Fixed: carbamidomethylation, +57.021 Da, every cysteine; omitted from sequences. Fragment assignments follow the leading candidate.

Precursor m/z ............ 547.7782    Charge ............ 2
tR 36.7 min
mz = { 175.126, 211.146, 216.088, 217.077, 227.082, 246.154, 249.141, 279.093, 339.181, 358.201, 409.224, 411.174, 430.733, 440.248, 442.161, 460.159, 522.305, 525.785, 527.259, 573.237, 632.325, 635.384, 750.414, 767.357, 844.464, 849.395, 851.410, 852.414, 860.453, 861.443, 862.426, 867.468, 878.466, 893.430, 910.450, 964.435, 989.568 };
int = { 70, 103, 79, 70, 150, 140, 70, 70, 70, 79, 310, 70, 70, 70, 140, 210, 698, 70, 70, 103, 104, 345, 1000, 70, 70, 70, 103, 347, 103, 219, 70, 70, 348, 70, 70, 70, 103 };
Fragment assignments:
246.154	y2 +AR
409.224	y3 +Y
522.305	y4 +L
635.384	y5 +I
750.414	y6 +D
878.466	y7 +Q
460.159	b4
849.395	b7 +ILY
860.453	y7-H2O
861.443	y7-NH3
430.733	y7-H2O^2+
442.161	b4-H2O
Call: DTQDILYAR 0.99
Modified residues: none
Monoisotopic mass: 1093.5404 Da
Cleavages seen: 6 of 8
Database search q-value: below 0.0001
Observed mass: 1093.542 Da
Order not fixed by the main ion series: D1-T2, A8-R9

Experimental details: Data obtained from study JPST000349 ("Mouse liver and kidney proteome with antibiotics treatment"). Sampled organism(s): Mus musculus. The protease here was trypsin. Instrument used: TripleTOF 5600.